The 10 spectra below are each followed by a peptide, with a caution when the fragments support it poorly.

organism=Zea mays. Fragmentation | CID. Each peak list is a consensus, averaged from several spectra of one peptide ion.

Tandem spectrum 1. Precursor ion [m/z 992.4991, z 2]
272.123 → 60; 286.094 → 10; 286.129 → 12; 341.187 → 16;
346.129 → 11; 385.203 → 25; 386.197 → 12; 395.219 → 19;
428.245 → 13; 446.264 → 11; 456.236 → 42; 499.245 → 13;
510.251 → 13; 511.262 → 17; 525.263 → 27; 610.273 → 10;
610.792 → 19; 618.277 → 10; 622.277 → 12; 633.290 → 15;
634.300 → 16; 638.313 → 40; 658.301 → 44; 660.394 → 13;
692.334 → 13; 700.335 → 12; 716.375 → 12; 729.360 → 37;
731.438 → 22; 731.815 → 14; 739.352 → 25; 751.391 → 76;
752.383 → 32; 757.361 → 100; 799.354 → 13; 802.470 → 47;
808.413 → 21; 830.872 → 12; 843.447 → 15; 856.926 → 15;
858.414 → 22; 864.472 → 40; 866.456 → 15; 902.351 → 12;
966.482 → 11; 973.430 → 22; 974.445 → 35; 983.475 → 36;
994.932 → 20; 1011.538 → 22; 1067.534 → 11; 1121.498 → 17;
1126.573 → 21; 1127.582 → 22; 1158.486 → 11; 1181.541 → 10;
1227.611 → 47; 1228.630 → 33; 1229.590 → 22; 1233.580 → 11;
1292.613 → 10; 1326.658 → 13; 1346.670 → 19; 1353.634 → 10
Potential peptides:
1. VGDLASDVTDFILQDTFK 0.99
Formula: C89H138N20O31
Calculated mass: 1982.9837 Da
Explained intensity: 61%
Identified fragments:
757.361,b8
751.391,y6
272.123,b3
1227.611,y10
658.301,b7
456.236,b5
864.472,y7
638.313,y5
729.360,a8
983.475,precursor-H2O++
1228.630,y10 isotope
752.383,y6 isotope
525.263,b6-H2O
385.203,b4
739.352,b8-H2O
973.430,b10
858.414,b9
1127.582,y9 isotope
1011.538,y8
1126.573,y9
395.219,y3
1346.670,b13
856.926,y15++
510.251,y4
428.245,a5
1326.658,y11
1233.580,b12

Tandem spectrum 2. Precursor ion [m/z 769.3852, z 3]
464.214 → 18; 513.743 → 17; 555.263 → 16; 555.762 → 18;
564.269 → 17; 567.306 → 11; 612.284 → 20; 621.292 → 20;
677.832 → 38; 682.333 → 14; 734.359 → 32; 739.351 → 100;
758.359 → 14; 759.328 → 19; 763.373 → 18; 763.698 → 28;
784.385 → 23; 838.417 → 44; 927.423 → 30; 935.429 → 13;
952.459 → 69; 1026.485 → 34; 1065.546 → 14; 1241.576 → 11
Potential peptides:
1. TTSFAHNPAVTNLNVGDGYSIK 0.90
Formula: C101H156N28O34
Calculated mass: 2305.1339 Da
Explained intensity: 93%
Identified fragments:
739.351,y7
952.459,y9
838.417,y8
677.832,b13++
1026.485,b10
927.423,b9
763.698,precursor-NH3+++
784.385,b15++
612.284,b12-H2O++
621.292,b12++
759.328,b7
763.373,precursor-H2O+++
464.214,b9++
555.762,b11-NH3++
564.269,b11++
513.743,b10++
555.263,b11-H2O++
1065.546,y10
682.333,y6
935.429,y9-NH3
567.306,y5
1241.576,b12

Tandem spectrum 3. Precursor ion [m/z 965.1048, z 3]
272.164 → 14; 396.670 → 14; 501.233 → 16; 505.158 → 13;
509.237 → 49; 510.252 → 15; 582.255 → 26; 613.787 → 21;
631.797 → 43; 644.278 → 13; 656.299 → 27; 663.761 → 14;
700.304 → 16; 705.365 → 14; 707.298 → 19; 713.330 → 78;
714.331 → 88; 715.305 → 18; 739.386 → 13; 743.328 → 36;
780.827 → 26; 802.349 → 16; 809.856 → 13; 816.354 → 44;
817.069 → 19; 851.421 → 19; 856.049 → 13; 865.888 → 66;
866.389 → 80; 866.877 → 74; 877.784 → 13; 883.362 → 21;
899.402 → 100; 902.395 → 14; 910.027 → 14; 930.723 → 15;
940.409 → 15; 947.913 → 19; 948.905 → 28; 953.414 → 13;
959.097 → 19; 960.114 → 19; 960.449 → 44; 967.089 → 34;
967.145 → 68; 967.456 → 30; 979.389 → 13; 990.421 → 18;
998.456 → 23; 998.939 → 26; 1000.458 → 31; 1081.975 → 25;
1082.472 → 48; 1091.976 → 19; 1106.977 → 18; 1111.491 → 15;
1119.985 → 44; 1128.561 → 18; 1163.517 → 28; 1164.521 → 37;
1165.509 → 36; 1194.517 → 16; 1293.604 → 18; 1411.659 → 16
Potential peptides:
1. VAC(cam)GTNHTVAVDSN(deam)GFVYTWGFGGYGR 0.75
2. VAC(cam)GTN(deam)HTVAVDSNGFVYTWGFGGYGR 0.15
Identified fragments under the best match:
899.402,y8
714.331,b14++
866.389,b17++ isotope
713.330,y7
866.877,b17++ 2nd isotope
865.888,b17++
509.237,y5
1082.472,b20-NH3++
816.354,b16++
631.797,y11++
1164.521,y10 isotope
1165.509,y10 2nd isotope
1000.458,y9
1163.517,y10
656.299,y6
582.255,y10++
1081.975,b20-H2O++
883.362,y16-H2O++
959.097,precursor-H2O+++
1194.517,y22-NH3++
940.409,b9

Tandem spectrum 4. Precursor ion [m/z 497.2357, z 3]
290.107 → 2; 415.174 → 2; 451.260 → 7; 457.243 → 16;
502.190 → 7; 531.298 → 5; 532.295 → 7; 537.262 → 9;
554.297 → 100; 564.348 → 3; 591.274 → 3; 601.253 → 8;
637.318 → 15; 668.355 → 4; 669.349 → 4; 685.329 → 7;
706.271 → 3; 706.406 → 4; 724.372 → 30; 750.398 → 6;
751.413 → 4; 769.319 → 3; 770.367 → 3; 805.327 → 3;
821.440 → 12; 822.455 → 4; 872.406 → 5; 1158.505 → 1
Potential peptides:
1. VTMSAEWMPGQPR 0.90
Formula: C64H100N18O19S2
Calculated mass: 1488.6854 Da
Explained intensity: 54%
Identified fragments:
554.297,y5
457.243,y4
537.262,y5-NH3
601.253,b6-H2O
685.329,y6
805.327,b7
290.107,int. MSA
415.174,int. WMP
1158.505,y10

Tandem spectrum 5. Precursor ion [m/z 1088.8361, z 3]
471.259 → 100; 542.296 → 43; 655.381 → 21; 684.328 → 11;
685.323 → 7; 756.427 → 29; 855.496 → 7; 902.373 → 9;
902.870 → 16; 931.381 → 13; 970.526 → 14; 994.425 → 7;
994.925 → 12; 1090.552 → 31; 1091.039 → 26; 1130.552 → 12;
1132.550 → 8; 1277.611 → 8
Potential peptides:
1. VAGDPPFSC(cam)GPSSAEASEGLAFC(cam)DVTLAPAQR 0.90
Formula: C139H214N38O49S2
Calculated mass: 3263.4863 Da
Explained intensity: 71%
Identified fragments:
471.259,y4
542.296,y5
756.427,y7
655.381,y6
970.526,y9
931.381,b9
1130.552,y10
684.328,b7
1277.611,y11
855.496,y8
685.323,b7 isotope

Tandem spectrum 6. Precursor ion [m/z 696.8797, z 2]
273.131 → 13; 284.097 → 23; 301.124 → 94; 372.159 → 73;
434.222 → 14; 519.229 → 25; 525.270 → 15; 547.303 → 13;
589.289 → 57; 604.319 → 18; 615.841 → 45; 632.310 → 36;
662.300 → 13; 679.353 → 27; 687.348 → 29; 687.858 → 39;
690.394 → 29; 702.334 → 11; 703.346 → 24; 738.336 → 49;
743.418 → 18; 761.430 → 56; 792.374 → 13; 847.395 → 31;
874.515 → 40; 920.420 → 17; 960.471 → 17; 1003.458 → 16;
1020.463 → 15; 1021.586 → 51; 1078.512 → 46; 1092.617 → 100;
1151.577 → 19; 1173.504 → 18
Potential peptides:
1. YHAFLASETIIK 0.99
Formula: C66H101N15O18
Calculated mass: 1391.7449 Da
Explained intensity: 57%
Identified fragments:
1092.617,y10
301.124,b2
372.159,b3
761.430,y7
1021.586,y9
874.515,y8
687.858,precursor-H2O++
632.310,b5
690.394,y6
519.229,b4
703.346,b6
604.319,a5
743.418,y7-H2O
1020.463,b9
273.131,a2

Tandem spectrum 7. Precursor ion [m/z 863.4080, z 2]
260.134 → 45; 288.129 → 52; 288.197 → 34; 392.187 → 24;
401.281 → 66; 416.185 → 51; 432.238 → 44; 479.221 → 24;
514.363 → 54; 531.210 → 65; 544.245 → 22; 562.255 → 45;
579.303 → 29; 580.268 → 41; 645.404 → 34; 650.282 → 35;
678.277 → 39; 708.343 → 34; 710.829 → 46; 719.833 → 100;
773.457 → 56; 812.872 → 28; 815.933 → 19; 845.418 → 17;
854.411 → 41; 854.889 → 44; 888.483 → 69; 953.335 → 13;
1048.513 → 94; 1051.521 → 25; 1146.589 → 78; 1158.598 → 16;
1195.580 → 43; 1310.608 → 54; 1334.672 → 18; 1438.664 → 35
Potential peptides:
1. TWQDFC(cam)DQMLIIR 0.99
Formula: C76H116N20O22S2
Calculated mass: 1724.8014 Da
Explained intensity: 69%
Identified fragments:
719.833,y11++
1048.513,y8
888.483,y7
401.281,y3
531.210,b4
773.457,y6
514.363,y4
1310.608,y10
288.129,b2
416.185,b3
710.829,y11-H2O++
260.134,a2
854.889,precursor-NH3++
1195.580,y9
678.277,b5
1438.664,y11
650.282,a5
645.404,y5
288.197,y2
812.872,y12++
953.335,b7

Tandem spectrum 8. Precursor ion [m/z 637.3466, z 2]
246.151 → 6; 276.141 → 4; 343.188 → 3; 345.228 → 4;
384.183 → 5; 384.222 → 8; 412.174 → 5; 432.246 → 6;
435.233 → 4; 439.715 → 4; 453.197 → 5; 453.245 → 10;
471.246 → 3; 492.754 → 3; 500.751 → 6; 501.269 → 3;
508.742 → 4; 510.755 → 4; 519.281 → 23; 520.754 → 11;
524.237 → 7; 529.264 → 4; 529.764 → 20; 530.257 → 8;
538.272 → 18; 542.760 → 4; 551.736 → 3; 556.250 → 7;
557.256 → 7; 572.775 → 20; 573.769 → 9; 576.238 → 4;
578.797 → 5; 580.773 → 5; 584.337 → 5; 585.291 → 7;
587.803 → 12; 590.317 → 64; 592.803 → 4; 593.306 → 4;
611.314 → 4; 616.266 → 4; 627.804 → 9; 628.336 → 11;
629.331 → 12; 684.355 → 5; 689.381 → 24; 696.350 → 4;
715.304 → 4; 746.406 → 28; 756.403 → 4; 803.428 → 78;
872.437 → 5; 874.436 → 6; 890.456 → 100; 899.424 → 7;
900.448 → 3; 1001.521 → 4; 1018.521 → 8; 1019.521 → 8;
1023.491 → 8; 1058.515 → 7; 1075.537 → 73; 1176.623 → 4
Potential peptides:
1. VVGQSGGVASSVAR 0.99
Formula: C52H92N18O19
Calculated mass: 1272.6786 Da
Explained intensity: 73%
Identified fragments:
890.456,y10
803.428,y9
1075.537,y12
590.317,y6
746.406,y8
689.381,y7
519.281,y5
529.764,y12-NH3++
538.272,y12++
587.803,y13++
628.336,precursor-H2O++
453.245,b5-H2O
1019.521,y11 isotope
384.222,b4
530.257,y12-NH3++ isotope
1018.521,y11
585.291,b7
1058.515,y12-NH3
500.751,y11-H2O++
432.246,y4
246.151,y2
684.355,b8
578.797,y13-H2O++
872.437,y10-H2O
529.264,y12-H2O++
501.269,y5-H2O
471.246,b5

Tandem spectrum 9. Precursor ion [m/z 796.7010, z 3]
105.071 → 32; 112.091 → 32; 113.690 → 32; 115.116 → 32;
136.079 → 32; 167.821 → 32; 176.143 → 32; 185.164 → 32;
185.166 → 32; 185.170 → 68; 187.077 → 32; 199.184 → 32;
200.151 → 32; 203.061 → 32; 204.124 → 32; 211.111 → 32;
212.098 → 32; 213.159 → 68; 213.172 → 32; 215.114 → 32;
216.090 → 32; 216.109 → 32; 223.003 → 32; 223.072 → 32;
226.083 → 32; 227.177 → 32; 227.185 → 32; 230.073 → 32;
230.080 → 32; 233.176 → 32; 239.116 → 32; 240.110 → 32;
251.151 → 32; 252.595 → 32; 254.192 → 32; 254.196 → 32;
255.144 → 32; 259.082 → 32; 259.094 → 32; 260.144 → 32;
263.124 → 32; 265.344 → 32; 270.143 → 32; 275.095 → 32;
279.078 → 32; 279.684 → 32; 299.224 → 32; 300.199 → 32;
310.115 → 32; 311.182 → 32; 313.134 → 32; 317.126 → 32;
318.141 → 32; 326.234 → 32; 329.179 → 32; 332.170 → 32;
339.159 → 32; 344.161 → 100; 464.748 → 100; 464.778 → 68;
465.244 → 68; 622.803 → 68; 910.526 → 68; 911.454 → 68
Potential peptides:
1. VLSQQM(ox)DYYSNDPSADRINR 0.90
Formula: C99H154N30O37S
Calculated mass: 2387.0812 Da
Explained intensity: 19%
Identified fragments:
464.748,y8++
213.159,b2
465.244,y8++ isotope
622.803,y11++
911.454,y8-NH3
185.164,a2
279.684,y4++
300.199,b3

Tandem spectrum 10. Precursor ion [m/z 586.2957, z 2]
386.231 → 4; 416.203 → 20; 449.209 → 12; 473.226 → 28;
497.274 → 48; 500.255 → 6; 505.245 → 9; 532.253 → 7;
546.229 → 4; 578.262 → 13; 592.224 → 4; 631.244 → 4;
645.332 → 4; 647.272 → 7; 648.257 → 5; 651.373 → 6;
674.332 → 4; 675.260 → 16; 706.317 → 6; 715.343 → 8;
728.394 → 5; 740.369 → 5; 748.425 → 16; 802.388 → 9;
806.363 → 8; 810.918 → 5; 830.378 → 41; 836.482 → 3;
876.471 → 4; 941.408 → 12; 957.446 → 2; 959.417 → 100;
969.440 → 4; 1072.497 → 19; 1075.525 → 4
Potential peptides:
1. VIEDEIGPDGK 0.99
Formula: C50H82N12O20
Calculated mass: 1170.5768 Da
Explained intensity: 51%
Identified fragments:
959.417,y9
830.378,y8
473.226,y5
416.203,y4
1072.497,y10
941.408,y9-H2O
715.343,y7